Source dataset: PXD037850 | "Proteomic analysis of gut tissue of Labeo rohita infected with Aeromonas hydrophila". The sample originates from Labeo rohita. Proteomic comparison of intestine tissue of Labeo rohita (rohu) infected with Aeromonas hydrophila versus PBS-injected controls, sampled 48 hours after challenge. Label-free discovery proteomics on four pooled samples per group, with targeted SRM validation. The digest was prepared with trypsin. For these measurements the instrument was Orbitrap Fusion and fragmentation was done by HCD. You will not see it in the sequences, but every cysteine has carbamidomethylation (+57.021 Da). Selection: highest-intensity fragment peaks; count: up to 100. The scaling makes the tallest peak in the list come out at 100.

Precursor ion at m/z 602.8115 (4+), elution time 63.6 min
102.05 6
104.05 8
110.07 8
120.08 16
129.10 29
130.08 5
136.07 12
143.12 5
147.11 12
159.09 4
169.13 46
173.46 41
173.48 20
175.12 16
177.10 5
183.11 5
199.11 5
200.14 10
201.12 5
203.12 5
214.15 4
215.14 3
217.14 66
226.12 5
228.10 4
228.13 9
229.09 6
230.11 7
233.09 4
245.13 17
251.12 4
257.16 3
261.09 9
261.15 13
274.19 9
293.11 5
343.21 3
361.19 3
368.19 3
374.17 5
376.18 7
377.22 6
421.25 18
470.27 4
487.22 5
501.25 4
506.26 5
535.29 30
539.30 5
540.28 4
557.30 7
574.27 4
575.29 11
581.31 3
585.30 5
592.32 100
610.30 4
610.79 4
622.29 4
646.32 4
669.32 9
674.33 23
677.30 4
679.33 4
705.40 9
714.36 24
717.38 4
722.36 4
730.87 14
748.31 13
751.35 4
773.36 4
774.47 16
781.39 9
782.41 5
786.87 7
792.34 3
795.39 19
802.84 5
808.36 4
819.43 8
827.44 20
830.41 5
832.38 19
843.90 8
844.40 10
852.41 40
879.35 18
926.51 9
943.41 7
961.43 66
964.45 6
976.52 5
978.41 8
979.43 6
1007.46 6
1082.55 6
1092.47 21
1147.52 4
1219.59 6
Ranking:
* KINNSPQNWHQLENIGNFVR (99%)
Formula: C106H162N34O31
Theoretical neutral mass: 2407.2145 Da
Error: +1.0 ppm
Intensity explained: 33%
Bonds covered: 13 of 19
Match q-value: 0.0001
Neutral mass: 2407.217 Da
Peak annotations:
y5 592.32
b14^2 852.41
y4 535.29
b11^2 674.33
b13^2 795.39
y3 421.25
imm(F) 120.08
y1 175.12
b12^2 730.87
y5-NH3 575.29
y2 274.19
y6 705.40
imm(H) 110.07
b14-NH3^2 843.90
b5 557.30
b13-NH3^2 786.87
b10 1219.59
imm(E) 102.05
b7 782.41
b5-NH3 540.28
imm(W) 159.09
b12-NH3^2 722.36
b10^2 610.30
b4 470.27
y2-NH3 257.16
Probable co-eluting peptide: LMEYYEMVK (2+), giving y1 147.11, b2 245.13, b3 374.17, y3 377.22, y4 506.26, y5 669.32, y6 832.38, y7 961.43, y8 1092.47